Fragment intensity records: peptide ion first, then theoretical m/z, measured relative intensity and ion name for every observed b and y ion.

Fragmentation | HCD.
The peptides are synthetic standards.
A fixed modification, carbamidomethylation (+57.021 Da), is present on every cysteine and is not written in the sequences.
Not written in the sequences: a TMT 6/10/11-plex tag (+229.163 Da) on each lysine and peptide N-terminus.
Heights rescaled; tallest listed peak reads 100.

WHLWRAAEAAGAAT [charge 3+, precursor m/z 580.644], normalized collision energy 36
pk 739.896 100 [b11++]
pk 775.415 34 [b12++]
pk 120.066 26 [y1]
pk 675.867 26 [b9++]
pk 640.349 20 [b8++]
pk 711.386 20 [b10++]
pk 191.103 10 [y2]
pk 416.250 6 [b1]
pk 553.308 4 [b2]
pk 810.933 4 [b13++]
pk 575.827 3 [b7++]
pk 666.393 3 [b3]
pk 504.790 2 [b5++]
pk 540.309 1 [b6++]

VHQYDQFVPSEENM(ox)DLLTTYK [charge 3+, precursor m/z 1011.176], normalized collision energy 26
pk 574.290 100 [b7++]
pk 893.443 93 [y13++]
pk 1246.642 86 [b8]
pk 741.434 74 [y4]
pk 500.756 57 [b6++]
pk 854.518 40 [y5]
pk 623.825 37 [b8++]
pk 640.387 35 [y3]
pk 539.339 29 [y2]
pk 376.276 23 [y1]
pk 1147.573 22 [b7]
pk 1089.504 21 [b16++]
pk 1032.962 20 [b15++]
pk 1082.630 13 [y7]
pk 1146.046 13 [b17++]
pk 872.446 12 [b5]
pk 967.603 12 [y6]
pk 942.977 8 [y14++]
pk 1000.505 8 [b6]
pk 901.931 7 [b13++]
pk 1785.878 7 [y13]
pk 975.449 6 [b14++]
pk 1229.665 6 [y8]
pk 466.298 5 [b2]
pk 757.419 5 [b4]
pk 844.910 5 [b12++]
pk 1343.708 5 [y9]
pk 594.356 4 [b3]
pk 436.727 3 [b5++]
pk 615.336 3 [y8++]
pk 672.351 3 [b9++]
pk 780.388 3 [b11++]
pk 1472.750 3 [y10]
pk 329.239 2 [b1]
pk 1196.570 2 [b18++]
pk 1559.769 2 [b11]
pk 1688.812 2 [b12]
pk 379.213 1 [b4++]
pk 1430.727 1 [b10]

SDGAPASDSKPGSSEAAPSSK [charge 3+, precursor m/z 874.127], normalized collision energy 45
pk 432.229 100 [b2]
pk 647.393 91 [y4]
pk 489.251 67 [b3]
pk 560.288 66 [b4]
pk 930.437 27 [b8]
pk 376.276 26 [y1]
pk 463.308 24 [y2]
pk 718.430 23 [y5]
pk 317.202 20 [b1]
pk 550.340 13 [y3]
pk 728.378 13 [b6]
pk 789.467 12 [y6]
pk 1017.469 10 [b9]
pk 657.341 9 [b5]
pk 1246.648 8 [y11]
pk 903.486 6 [y14++]
pk 687.867 4 [b10++]
pk 1005.541 2 [y8]

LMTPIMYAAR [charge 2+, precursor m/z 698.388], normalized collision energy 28
pk 343.254 100 [b1]
pk 175.119 71 [y1]
pk 1053.522 71 [y9]
pk 575.342 62 [b3]
pk 821.434 61 [y7]
pk 474.295 56 [b2]
pk 916.520 42 [b6]
pk 785.479 35 [b5]
pk 922.482 35 [y8]
pk 1221.657 25 [b9]
pk 1150.620 17 [b8]
pk 1079.583 14 [b7]
pk 317.193 7 [y3]
pk 611.297 7 [y5]
pk 246.156 4 [y2]
pk 480.257 4 [y4]

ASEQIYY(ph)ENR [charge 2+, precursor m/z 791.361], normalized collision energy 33
pk 289.162 100 [y2]
pk 758.425 79 [b5]
pk 301.207 68 [b1]
pk 645.341 66 [b4]
pk 175.119 63 [y1]
pk 517.282 44 [b3]
pk 921.488 42 [b6]
pk 1281.515 34 [y9]
pk 824.297 29 [y5]
pk 1293.560 27 [b8]
pk 1407.603 25 [b9]
pk 388.239 24 [b2]
pk 937.382 19 [y6]
pk 1164.518 17 [b7]
pk 661.234 16 [y4]
pk 418.204 11 [y3]
pk 1194.483 7 [y8]
pk 1065.440 6 [y7]

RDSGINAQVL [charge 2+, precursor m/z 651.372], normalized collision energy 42
pk 436.743 100 [b6++]
pk 536.291 62 [b8++]
pk 472.262 47 [b7++]
pk 872.479 28 [b6]
pk 943.516 20 [b7]
pk 1071.574 13 [b8]
pk 132.102 12 [y1]
pk 231.170 11 [y2]
pk 386.271 8 [b1]
pk 758.436 8 [b5]
pk 379.722 7 [b5++]
pk 501.298 7 [b2]
pk 645.352 7 [b4]
pk 585.825 4 [b9++]
pk 588.330 2 [b3]
pk 714.414 1 [y7]

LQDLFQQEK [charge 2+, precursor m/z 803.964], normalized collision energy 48
pk 586.340 100 [b3]
pk 343.254 56 [b1]
pk 376.276 30 [y1]
pk 471.313 23 [b2]
pk 699.424 16 [b4]
pk 505.318 10 [y2]
pk 633.377 5 [y3]
pk 846.492 5 [b5]
pk 761.435 2 [y4]
pk 974.551 2 [b6]
pk 908.504 1 [y5]

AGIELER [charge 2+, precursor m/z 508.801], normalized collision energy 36
pk 600.355 100 [b4]
pk 175.119 90 [y1]
pk 713.440 42 [b5]
pk 842.482 42 [b6]
pk 471.313 31 [b3]
pk 417.246 28 [y3]
pk 716.394 23 [y6]
pk 301.207 12 [b1]
pk 358.229 12 [b2]
pk 546.288 5 [y4]
pk 304.162 3 [y2]
pk 659.372 3 [y5]

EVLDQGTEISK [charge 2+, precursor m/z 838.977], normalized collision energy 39
pk 359.213 100 [b1]
pk 686.392 99 [b4]
pk 458.281 64 [b2]
pk 463.308 56 [y2]
pk 376.276 41 [y1]
pk 571.365 32 [b3]
pk 576.392 29 [y3]
pk 863.504 29 [y6]
pk 991.562 28 [y7]
pk 1101.562 20 [b8]
pk 1106.589 18 [y8]
pk 814.451 17 [b5]
pk 705.434 14 [y4]
pk 1219.673 13 [y9]
pk 871.472 11 [b6]
pk 806.482 10 [y5]
pk 1214.647 10 [b9]
pk 972.520 8 [b7]
pk 1318.742 8 [y10]
pk 1301.679 3 [b10]

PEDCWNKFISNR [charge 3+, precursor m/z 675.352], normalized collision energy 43
pk 571.292 100 [b3]
pk 175.119 79 [y1]
pk 694.855 35 [b7++]
pk 731.323 33 [b4]
pk 376.194 32 [y3]
pk 456.266 31 [b2]
pk 727.382 27 [y9++]
pk 636.346 21 [y5]
pk 489.278 19 [y4]
pk 925.469 14 [b11++]
pk 289.162 12 [y2]
pk 917.402 11 [b5]
pk 768.389 10 [b8++]
pk 1031.445 9 [b6]
pk 647.367 8 [y8++]
pk 784.896 7 [y10++]
pk 497.306 6 [y6++]
pk 993.604 6 [y6]
pk 1107.647 4 [y7]
pk 554.327 3 [y7++]
pk 824.932 3 [b9++]